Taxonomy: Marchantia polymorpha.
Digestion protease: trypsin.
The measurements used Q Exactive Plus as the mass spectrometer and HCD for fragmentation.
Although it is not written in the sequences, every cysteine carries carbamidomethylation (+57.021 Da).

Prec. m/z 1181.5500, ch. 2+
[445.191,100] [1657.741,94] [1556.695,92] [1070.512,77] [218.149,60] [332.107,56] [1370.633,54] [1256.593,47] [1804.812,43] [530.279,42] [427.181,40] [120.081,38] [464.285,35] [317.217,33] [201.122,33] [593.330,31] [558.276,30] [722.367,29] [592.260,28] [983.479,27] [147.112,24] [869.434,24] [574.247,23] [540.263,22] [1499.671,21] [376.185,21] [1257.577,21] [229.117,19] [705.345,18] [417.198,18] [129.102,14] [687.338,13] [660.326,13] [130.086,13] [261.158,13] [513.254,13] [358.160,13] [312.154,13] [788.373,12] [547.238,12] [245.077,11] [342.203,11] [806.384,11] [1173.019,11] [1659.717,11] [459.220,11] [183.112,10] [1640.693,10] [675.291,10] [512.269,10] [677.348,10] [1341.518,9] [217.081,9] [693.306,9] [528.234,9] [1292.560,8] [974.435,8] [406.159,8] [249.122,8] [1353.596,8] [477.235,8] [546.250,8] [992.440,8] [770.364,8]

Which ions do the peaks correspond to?
120.081 = imm. F | 129.102 = y1-H2O | 130.086 = y1-NH3 | 147.112 = y1 | 183.112 = b2-H2O | 201.122 = b2 | 217.081 = int. SE | 218.149 = y2 | 229.117 = int. DL | 245.077 = int. ED | 249.122 = int. FT | 261.158 = int. LF | 312.154 = b3-H2O | 317.217 = y3 | 332.107 = int. SED | 358.160 = int. EDL | 376.185 = int. DLF | 406.159 = int. FEE | 417.198 = a4 | 427.181 = b4-H2O | 445.191 = b4 | 464.285 = y4 | 477.235 = int. DLFT | 530.279 = a5 | 540.263 = b5-H2O | 558.276 = b5 | 593.330 = y5 | 677.348 = a6 | 687.338 = b6-H2O | 705.345 = b6 | 722.367 = y6 | 788.373 = b7-H2O | 806.384 = b7 | 869.434 = y7 | 974.435 = b9-H2O | 983.479 = y8 | 1070.512 = y9 | 1173.019 = precursor-NH3²⁺ | 1256.593 = y10 | 1292.560 = b11 | 1353.596 = y11-NH3 | 1370.633 = y11 | 1499.671 = y12 | 1556.695 = y13 | 1657.741 = y14 | 1804.812 = y15

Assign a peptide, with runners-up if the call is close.
LSEDLFTGENWSNFEEFVAK, very strong

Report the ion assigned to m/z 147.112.
The ion at m/z 147.112 is y1, corresponding to the last residue (K), charge 1+.

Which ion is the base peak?
The peak at m/z 445.191 is assigned to b4, which represents the first 4 residues (LSED), charge 1+.

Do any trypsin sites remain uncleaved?
None.